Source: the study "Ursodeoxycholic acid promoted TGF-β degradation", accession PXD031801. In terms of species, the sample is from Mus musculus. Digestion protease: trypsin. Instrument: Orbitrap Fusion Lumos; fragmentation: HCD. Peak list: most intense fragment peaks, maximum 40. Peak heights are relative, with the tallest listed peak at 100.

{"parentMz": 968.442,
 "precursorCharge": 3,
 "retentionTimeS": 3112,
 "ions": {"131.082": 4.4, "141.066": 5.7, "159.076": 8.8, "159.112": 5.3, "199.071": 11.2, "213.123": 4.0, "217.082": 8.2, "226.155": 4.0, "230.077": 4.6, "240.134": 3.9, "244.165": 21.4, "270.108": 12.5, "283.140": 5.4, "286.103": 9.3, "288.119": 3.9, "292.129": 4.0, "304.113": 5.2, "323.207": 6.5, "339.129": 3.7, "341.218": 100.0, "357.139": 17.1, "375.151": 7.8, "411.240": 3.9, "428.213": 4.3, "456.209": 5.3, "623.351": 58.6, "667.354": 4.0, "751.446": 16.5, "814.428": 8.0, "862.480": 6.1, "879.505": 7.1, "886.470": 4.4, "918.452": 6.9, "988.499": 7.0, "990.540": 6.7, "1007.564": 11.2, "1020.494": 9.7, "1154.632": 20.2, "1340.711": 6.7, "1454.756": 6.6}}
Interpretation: ASQSLDYDGDSYMNWYQQKPGQPPK
Chance of being right: 90%
Elemental formula: C128H183N33O43S
Backbone bonds with an ion: 7 of 24
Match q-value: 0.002
From protein: Ig kappa chain V-III region PC 7210 (P01668)
Residues: 25-49
Residues whose order the peaks leave open: A1-S2, Q3-Y16, P20-Q22, P24-K25
Identified fragments: 244.17 (y2), 341.22 (y3), 623.35 (y6), 751.45 (y7), 879.51 (y8), 1007.56 (y9), 159.08 (b2), 226.16 (y2-H2O), 323.21 (y3-H2O), 862.48 (y8-NH3), 990.54 (y9-NH3), 141.07 (b2-H2O), 270.11 (b3-NH3), 357.14 (b4-NH3), 131.08 (a2), 283.14 (int. PGQ), 292.13 (int. YQ)